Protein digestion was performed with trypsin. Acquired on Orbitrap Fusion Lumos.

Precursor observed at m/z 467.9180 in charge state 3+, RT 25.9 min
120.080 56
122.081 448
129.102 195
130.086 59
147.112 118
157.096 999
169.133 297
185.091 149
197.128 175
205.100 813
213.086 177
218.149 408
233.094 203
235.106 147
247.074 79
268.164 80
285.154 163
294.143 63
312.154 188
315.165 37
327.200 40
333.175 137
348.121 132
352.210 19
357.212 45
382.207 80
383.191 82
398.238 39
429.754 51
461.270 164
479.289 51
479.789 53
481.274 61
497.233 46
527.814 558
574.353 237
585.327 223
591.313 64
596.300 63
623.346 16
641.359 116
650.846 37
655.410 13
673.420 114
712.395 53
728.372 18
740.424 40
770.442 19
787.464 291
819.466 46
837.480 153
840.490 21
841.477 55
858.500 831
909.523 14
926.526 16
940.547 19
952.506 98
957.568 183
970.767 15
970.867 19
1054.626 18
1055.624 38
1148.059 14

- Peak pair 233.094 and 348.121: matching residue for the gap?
  Subtraction gives 115.027, which matches the residue mass of aspartate (D) (115.027).

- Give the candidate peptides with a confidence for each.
  TMDPVANVLKDAK
Match confidence: near certain
Other candidates: none in contention

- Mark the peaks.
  [(147.11, "y1"), (218.15, "y2"), (333.18, "y3"), (461.27, "y4"), (574.35, "y5"), (673.42, "y6"), (787.46, "y7"), (858.50, "y8"), (429.75, "y8++"), (957.57, "y9"), (479.29, "y9++"), (1054.63, "y10"), (527.81, "y10++"), (352.21, "y10+++"), (585.33, "y11++"), (650.85, "y12++"), (233.09, "b2"), (348.12, "b3"), (129.10, "y1-H2O"), (130.09, "y1-NH3"), (315.17, "y3-H2O"), (655.41, "y6-H2O"), (770.44, "y7-NH3"), (840.49, "y8-H2O"), (841.48, "y8-NH3"), (940.55, "y9-NH3"), (205.10, "a2"), (169.13, "int PV-CO"), (185.09, "int DP-CO"), (197.13, "int PV"), (213.09, "int DP"), (247.07, "int MD"), (268.16, "int PVA"), (285.15, "int VAN"), (312.15, "int DPV"), (327.20, "int NVL"), (357.21, "int LKD"), (382.21, "int PVAN"), (383.19, "int DPVA"), (398.24, "int ANVL"), (481.27, "int PVANV"), (479.79, "y9++ 13C")]